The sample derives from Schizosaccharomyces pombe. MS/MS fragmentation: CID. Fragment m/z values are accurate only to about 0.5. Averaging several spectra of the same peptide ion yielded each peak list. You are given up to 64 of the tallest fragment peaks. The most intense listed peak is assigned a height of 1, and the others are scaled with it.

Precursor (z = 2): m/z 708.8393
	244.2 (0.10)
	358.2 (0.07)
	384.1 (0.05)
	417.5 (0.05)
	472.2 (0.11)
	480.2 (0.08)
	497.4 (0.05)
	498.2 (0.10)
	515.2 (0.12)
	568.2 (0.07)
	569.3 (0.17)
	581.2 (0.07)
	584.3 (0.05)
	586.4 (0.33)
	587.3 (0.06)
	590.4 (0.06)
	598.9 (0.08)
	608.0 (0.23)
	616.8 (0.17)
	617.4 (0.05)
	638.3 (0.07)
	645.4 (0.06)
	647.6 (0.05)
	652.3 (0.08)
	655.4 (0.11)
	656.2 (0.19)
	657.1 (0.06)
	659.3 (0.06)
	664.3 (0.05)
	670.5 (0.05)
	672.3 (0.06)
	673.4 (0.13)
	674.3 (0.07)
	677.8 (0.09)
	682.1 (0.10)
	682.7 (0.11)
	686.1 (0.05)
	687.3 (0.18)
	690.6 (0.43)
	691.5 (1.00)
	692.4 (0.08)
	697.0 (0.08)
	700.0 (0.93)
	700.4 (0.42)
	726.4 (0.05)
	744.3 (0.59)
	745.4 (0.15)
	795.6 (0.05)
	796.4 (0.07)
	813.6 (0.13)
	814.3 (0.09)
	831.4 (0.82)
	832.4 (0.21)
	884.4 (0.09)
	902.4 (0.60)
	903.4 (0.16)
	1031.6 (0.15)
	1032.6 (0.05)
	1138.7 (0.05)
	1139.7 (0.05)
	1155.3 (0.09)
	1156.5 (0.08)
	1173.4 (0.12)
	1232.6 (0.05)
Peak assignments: 472.2 is y_4, 687.3 is y_6 +TN, 744.3 is y_7 +G, 831.4 is y_8 +S, 902.4 is y_9 +A, 1031.6 is y_10 +E, 1232.6 is y_12 +SN, 616.8 is y_12++, 652.3 is y_13++ +A, 515.2 is b_5, 673.4 is b_7 +AS, 1173.4 is b_12, 726.4 is y_7-H2O, 884.4 is y_9-H2O, 608.0 is y_12-H2O++, 498.2 is b_5-NH3, 656.2 is b_7-NH3, 814.3 is b_9-NH3, 645.4 is a_7, 244.2 is y_2 or a_3, 569.3 is y_5-NH3 or b_6-NH3, 586.4 is y_5 or b_6, 700.0 is precursor-H2O++, 657.1 is b_7-NH3 M+1, 674.3 is b_7 M+1, 745.4 is y_7 M+1, 832.4 is y_8 M+1, 903.4 is y_9 M+1, 1032.6 is y_10 M+1
Rank 1: LASNEASGTNNNPK
Estimated confidence: very high
Theoretical neutral mass: 1415.6641 Da
Bond coverage: 9 of 13
Protein's organism: Schizosaccharomyces pombe
Residues the ladder does not order: S3-N4, T9-N10, P13-K14